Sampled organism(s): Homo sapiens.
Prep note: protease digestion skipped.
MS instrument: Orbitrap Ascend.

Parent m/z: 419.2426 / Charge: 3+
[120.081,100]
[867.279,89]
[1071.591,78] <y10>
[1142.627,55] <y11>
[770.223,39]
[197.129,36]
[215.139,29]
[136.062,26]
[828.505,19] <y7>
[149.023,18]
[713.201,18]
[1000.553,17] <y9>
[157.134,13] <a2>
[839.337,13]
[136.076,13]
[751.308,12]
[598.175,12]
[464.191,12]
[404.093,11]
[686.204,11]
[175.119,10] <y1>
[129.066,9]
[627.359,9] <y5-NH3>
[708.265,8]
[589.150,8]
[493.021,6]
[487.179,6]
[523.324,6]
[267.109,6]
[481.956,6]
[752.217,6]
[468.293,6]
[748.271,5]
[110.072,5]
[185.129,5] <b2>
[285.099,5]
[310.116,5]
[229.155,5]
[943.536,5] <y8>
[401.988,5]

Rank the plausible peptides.
LAAGDAIAEIRR (near certain, 99%)

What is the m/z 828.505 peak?
The m/z 828.505 peak is y7, meaning the last 7 residues (AIAEIRR), charge 1+.

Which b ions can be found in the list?
b2.

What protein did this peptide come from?
Dual specificity protein phosphatase 23 (DUSP23, Q9BVJ7), residues 116 to 127.

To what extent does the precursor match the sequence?
+1.2 ppm, based on a calculated m/z of 419.2421.